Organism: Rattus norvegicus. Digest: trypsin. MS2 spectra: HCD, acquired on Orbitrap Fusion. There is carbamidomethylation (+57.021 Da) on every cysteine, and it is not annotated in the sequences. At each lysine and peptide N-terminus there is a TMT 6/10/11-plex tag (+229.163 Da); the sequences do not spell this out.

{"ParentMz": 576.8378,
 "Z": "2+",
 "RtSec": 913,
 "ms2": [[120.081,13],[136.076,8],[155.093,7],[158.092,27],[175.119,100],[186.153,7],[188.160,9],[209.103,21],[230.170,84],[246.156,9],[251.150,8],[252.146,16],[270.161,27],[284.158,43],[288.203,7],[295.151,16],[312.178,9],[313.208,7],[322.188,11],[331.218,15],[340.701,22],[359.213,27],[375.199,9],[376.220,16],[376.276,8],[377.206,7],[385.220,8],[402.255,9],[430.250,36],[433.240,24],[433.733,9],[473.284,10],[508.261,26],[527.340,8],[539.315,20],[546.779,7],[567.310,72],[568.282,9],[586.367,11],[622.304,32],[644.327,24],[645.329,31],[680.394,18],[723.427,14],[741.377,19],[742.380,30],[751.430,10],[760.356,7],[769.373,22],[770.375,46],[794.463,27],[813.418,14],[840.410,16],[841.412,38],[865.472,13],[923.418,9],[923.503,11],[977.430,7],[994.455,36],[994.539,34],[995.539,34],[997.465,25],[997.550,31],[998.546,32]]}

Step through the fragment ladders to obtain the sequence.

Neutral mass 1151.661 Da (precursor m/z 576.8378, 2+).

y ladder from the C-terminus, baseline water + proton = 19.018:
y1 175.119: +156.101 = R
y2 288.203: +113.084 = L/I
y4 473.284: +185.081 = possibly A + N, or G + Q (order not shown)
y5 586.367: +113.083 = L/I
y6 723.427: +137.060 = H
y7 794.463: +71.036 = A
Subtracting the last y ion from MH+: 358.21 = E with the terminal +229.16

b-ion series, N-terminus onward, starting at 1.007 (a proton):
b1 359.213: +358.206 = E with the terminal +229.16
b2 430.250: +71.037 = A
b3 567.310: +137.060 = H
b4 680.394: +113.084 = L/I
b5 751.430: +71.036 = A
b6 865.472: +114.042 = N
The whole peptide (MH+ - H2O) lies 269.19 above the last b ion, matching possibly L/I + R (order not shown)

The match is EAHLANLR (calculated mass 1151.661 Da). The masses do not tell L from I, so that choice is not read from the ladders.

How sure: 99%
Peak labels:
ion	m/z
y(1)-NH3	158.092
y(1)	175.119
intact tag	230.170
y(2)	288.203
AHL internal	322.188
a(1)	331.218
b(4)^2	340.701
b(1)	359.213
b(5)^2	376.220
y(3)-NH3	385.220
a(2)	402.255
b(2)	430.250
b(6)^2	433.240
y(4)	473.284
a(3)	539.315
b(3)	567.310
y(5)	586.367
b(4)	680.394
y(6)	723.427
b(5)	751.430
y(7)	794.463
b(6)	865.472
Likely interfering peptide: YDNFAHR (2+, m/z 576.29): y(2) 312.178, b(2) 508.261, b(3) 622.304, y(5) 644.327, b(4) 769.373, b(5) 840.410